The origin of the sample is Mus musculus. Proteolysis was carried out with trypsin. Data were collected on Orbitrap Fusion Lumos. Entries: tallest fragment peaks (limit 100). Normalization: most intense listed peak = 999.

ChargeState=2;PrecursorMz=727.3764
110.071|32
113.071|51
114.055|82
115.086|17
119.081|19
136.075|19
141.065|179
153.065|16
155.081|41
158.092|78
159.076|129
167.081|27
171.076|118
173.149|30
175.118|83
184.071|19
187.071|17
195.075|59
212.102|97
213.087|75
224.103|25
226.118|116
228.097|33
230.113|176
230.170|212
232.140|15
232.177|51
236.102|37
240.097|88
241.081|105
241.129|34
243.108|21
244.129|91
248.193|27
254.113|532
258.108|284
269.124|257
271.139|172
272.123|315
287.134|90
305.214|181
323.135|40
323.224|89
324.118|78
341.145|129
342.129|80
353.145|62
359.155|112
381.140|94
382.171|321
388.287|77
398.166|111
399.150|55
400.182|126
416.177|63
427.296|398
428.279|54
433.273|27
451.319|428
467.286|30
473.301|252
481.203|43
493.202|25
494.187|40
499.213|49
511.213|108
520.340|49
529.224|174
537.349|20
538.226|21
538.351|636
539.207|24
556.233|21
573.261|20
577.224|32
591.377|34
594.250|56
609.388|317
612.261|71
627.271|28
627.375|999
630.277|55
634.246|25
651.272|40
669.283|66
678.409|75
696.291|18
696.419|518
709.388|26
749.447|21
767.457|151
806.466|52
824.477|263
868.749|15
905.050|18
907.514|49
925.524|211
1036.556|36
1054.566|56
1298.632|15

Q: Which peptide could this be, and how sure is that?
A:
1. (ac)-AGTQETGASASK(tmtpro)	confident, 99%

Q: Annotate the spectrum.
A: {"y_1 +K(tmtpro)": 451.319, "y_2 +S": 538.351, "y_3 +A": 609.388, "y_4 +S": 696.419, "y_5 +A": 767.457, "y_6 +G": 824.477, "y_7 +T": 925.524, "y_8 +E": 1054.566, "b_1 +(ac)-A": 114.055, "b_2 +G": 171.076, "b_3 +T": 272.123, "b_4 +Q": 400.182, "b_5 +E": 529.224, "b_6 +T": 630.277, "y_2-18": 520.340, "y_3-18": 591.377, "y_4-18": 678.409, "y_5-18": 749.447, "y_6-18": 806.466, "y_7-18": 907.514, "y_8-18": 1036.556, "b_2-18": 153.065, "b_3-18": 254.113, "b_4-18": 382.171, "b_5-18": 511.213, "b_6-18": 612.261, "b_7-18": 669.283, "a_3": 244.129, "int. GT-18": 141.065, "int. GT": 159.076, "int. TQ-18": 212.102, "int. TQ": 230.113, "int. QE-18": 240.097, "int. QE": 258.108, "int. GTQ-18": 269.124, "int. GTQ": 287.134, "int. TQE-18": 341.145, "int. TQE": 359.155, "int. GTQE": 416.177, "whole tag": 305.214}